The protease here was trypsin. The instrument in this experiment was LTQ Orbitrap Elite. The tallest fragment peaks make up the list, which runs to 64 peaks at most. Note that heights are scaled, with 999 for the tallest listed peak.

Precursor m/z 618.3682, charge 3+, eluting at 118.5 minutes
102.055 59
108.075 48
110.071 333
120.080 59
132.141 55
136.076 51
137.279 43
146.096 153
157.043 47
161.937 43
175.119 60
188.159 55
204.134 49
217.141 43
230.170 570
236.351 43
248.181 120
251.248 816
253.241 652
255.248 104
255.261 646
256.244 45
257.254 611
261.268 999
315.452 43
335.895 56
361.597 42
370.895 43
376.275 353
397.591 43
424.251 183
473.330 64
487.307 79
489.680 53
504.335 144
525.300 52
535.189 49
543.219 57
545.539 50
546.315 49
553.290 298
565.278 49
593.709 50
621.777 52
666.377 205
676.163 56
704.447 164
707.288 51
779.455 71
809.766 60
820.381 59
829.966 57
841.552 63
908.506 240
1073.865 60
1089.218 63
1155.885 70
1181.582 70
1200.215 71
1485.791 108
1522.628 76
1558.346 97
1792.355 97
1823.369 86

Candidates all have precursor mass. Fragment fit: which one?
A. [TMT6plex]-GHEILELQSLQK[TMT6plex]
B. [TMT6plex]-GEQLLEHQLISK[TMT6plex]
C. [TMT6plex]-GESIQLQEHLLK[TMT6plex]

A
The number of matched b and y ions is 8 for A, 1 for B and 1 for C.

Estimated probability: 0.99
Ions assigned: imm. E (102.055); imm. H (110.071); intact tag (230.170); y1 (376.275); b2 (424.251); y2-17 (487.307); y2 (504.335); a3 (525.300); b3 (553.290); b4 (666.377); y4 (704.447); b5 (779.455); b6 (908.506)